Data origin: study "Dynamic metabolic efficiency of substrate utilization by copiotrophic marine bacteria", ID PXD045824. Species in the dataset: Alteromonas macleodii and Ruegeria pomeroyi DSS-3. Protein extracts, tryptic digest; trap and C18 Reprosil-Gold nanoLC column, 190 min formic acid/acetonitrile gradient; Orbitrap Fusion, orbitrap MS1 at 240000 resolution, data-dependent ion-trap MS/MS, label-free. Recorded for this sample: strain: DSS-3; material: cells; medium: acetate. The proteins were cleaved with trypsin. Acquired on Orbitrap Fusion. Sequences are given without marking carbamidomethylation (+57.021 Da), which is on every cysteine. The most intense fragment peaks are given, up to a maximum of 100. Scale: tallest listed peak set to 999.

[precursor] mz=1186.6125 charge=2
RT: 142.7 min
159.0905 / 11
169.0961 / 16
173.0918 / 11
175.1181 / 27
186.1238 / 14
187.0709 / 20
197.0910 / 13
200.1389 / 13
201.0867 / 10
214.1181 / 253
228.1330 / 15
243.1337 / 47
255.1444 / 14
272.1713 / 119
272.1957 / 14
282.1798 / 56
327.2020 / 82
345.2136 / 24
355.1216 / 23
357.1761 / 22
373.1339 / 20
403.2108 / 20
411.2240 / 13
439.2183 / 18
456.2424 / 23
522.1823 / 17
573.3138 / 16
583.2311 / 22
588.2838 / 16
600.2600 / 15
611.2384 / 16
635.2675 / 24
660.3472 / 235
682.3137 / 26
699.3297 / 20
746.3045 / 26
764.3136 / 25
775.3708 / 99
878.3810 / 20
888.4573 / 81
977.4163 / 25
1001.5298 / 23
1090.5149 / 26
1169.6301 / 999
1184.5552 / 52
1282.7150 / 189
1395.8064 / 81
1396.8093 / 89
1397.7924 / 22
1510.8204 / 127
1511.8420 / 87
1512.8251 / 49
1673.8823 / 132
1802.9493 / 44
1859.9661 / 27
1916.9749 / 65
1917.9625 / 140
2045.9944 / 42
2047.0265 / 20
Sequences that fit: {"VNIEGGEYDLLPALLDSGLMPR": "secure"}
PTMs: none
Chemical formula: C105H170N26O34S
Error: +0.5 ppm
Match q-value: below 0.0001
Protein: Methyltransferase, FkbM family (SPO3384, Q5LN28)
Protein positions: 151-172
Organism: Ruegeria pomeroyi
Residues whose order the peaks leave open: V1-N2, P12-A13, G18-L19
Peaks accounted for:
  175.1181 y1
  272.1713 y2
  403.2108 y3
  573.3138 y5
  660.3472 y6
  775.3708 y7
  888.4573 y8
  1001.5298 y9
  1169.6301 y11
  1282.7150 y12
  1395.8064 y13
  1510.8204 y14
  1673.8823 y15
  1802.9493 y16
  1859.9661 y17
  1916.9749 y18
  2045.9944 y19
  214.1181 b2
  327.2020 b3
  456.2424 b4
  699.3297 b7
  977.4163 b9
  1090.5149 b10
  255.1444 y2-17
  197.0910 b2-17
  439.2183 b4-17
  186.1238 a2
  169.0961 int. PA
  187.0709 int. EG
  200.1389 int. NI-28
  228.1330 int. NI
  243.1337 int. IE
  282.1798 int. LPA
  357.1761 int. NIE
  373.1339 int. EGGE
  1396.8093 y13 13C
  1917.9625 y18 13C